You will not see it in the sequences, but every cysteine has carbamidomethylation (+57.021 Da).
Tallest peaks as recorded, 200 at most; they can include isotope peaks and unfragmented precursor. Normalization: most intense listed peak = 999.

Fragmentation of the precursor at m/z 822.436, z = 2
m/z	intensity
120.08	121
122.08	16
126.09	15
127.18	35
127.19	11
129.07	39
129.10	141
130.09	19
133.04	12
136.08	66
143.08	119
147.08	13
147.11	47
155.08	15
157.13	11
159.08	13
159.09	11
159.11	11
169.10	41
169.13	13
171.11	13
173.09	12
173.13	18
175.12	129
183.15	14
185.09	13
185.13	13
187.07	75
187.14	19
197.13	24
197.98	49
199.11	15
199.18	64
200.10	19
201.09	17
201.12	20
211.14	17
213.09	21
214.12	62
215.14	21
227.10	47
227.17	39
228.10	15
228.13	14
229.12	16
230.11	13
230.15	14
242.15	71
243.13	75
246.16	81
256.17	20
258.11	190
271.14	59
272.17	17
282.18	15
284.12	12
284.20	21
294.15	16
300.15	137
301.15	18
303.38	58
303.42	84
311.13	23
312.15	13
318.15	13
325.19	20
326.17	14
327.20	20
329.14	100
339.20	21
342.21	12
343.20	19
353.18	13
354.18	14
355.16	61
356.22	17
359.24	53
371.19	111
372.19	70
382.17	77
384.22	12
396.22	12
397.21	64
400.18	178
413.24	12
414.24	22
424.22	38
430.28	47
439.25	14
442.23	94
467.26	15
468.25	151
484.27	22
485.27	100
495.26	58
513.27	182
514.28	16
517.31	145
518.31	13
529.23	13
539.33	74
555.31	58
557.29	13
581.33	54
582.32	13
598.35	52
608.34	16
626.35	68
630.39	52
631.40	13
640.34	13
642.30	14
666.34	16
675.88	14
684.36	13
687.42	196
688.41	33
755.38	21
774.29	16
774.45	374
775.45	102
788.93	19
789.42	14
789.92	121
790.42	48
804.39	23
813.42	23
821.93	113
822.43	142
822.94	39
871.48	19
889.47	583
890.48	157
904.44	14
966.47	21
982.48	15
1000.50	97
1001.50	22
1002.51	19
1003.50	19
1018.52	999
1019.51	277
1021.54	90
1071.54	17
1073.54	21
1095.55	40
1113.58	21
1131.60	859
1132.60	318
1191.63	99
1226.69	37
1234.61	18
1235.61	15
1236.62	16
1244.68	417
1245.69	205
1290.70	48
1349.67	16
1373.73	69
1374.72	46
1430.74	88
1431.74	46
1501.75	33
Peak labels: 1018.52 [y10+], 1131.60 [y11+], 889.47 [y9+], 1244.68 [y12+], 774.45 [y8+], 1132.60 [y11+ 13C], 1019.51 [y10+ 13C], 1245.69 [y12+ 13C], 687.42 [y7+], 258.11 [internal-AGE], 513.27 [b6+], 400.18 [b5+], 890.48 [y9+ 13C], 517.31 [y5+], 300.15 [internal-GEL], 175.12 [y1+], 143.08 [b2+], 371.19 [internal-AGEL], 775.45 [y8+ 13C], 329.14 [internal-AAGE], 485.27 [a6+], 1000.50 [y10-H2O+], 1430.74 [y14+], 246.16 [y2+], 382.17 [b5-H2O+], 187.07 [internal-GE], 243.13 [internal-EL], 372.19 [a5+], 1373.73 [y13+], 626.35 [b7+], 199.18 [internal-LL-CO], 214.12 [b3+], 271.14 [b4+], 495.26 [b6-H2O+], 359.24 [y3+], 630.39 [y6+], 598.35 [a7+], 430.28 [y4+], 1431.74 [y14+ 13C], 129.07 [internal-AG], 227.17 [internal-LL], 1226.69 [y12-H2O+], 1001.50 [y10-H2O+ 13C], 215.14 [internal-EL-CO], 1113.58 [y11-H2O+], 201.12 [internal-LS], 256.17 [internal-ALA], 343.20 [internal-SALA], 200.10 [internal-AAG], 173.13 [internal-LS-CO], 356.22 [internal-ELL], 608.34 [b7-H2O+], 171.11 [internal-GL], 159.08 [internal-SA], 185.13 [internal-AL], 518.31 [y5+ 13C], 413.24 [internal-GELL], 157.13 [internal-AL-CO]
Proposed sequence: AAAGELLEDSGLSALAR [0.99]
Modifications: none
Elemental formula: C69H118N20O26
Calculated monoisotopic mass: 1642.8526 Da
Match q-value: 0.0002
Protein: EF-hand domain-containing protein D2 (EFHD2, A0A2B4S5K1)
Location: 111-127
Species: Stylophora pistillata
Stretches of unproven order: none

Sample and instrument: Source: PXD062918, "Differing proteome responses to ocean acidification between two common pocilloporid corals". Sample species: Stylophora pistillata. The study asks how two pocilloporid corals, Stylophora pistillata and Pocillopora damicornis, adjust their proteomes to ocean acidification. Colonies were kept for about two months in seawater at control (~480 ppm), moderate (~940 ppm) or high (~2800 ppm) pCO2, and whole-body tissue was analysed by label-free quantitative proteomics with three or more replicates per species and treatment. Sample details: material: whole body tissue; treatment: seawater pCO2 ~480 ppm (control); time: 62 days; medium: seawater at 28 C; method: Q Exactive HF, label-free. Cleaved with trypsin. MS/MS fragmentation: HCD.